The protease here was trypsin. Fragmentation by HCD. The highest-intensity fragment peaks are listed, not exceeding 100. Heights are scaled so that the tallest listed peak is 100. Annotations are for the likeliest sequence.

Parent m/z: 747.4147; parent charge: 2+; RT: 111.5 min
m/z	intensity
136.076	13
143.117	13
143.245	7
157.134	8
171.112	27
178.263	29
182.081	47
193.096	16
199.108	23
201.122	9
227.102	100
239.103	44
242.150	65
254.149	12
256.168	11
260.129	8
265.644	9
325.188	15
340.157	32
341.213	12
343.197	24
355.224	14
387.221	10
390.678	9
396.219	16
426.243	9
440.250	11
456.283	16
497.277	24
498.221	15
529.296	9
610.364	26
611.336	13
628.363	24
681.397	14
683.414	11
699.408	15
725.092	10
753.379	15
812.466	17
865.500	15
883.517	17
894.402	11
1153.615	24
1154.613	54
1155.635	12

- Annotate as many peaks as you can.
  182.081 is y1; 239.103 is y2; 498.221 is y5; 753.379 is y8; 171.112 is b2; 242.150 is b3; 456.283 is b5; 628.363 is b7; 883.517 is b10; 610.364 is b7-18; 865.500 is b10-18; 143.117 is a2; 256.168 is internal AIA; 343.197 is internal AALS; 387.221 is internal AITT; 136.076 is immonium Y

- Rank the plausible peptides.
  1. GLAITTAIAALSATGY, high